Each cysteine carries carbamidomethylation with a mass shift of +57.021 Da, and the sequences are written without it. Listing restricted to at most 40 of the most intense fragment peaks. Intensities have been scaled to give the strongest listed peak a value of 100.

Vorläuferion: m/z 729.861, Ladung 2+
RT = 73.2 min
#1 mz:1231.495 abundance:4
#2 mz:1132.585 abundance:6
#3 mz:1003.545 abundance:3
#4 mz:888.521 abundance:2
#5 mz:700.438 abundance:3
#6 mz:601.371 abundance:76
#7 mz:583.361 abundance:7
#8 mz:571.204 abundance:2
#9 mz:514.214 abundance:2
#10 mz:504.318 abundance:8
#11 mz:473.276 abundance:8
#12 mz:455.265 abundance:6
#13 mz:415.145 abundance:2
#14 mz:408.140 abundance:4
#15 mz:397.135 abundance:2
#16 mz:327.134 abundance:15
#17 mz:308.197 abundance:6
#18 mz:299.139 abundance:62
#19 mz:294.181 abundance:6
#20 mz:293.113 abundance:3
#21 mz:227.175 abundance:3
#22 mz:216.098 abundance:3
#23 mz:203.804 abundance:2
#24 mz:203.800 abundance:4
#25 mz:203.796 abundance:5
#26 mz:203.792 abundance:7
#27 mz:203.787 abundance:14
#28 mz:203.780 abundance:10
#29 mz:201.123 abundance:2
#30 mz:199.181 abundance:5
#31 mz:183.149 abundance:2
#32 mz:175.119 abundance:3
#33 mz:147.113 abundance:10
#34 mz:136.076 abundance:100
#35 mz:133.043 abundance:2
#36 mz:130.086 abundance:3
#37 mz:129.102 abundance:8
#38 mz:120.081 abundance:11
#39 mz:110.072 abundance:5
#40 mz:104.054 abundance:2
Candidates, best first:
#1 YYEDSTVPPLFK (near certain, 99%)
Cleavages seen: 8 of 11
Precursor neutral mass: 1457.707 Da
Interpreted peaks:
imm(F) 120.08
y1-H2O 129.10
y1-NH3 130.09
imm(Y) 136.08
y1 147.11
TV internal 201.12
YE internal 293.11
y2 294.18
a2 299.14
PPL internal 308.20
b2 327.13
YED internal 408.14
PPLF internal 455.27
y4 504.32
b4 571.20
y5 601.37
y6 700.44
y8 888.52
y9 1003.55
y10 1132.59

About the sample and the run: Protease used: trypsin. For these measurements the instrument was Q Exactive.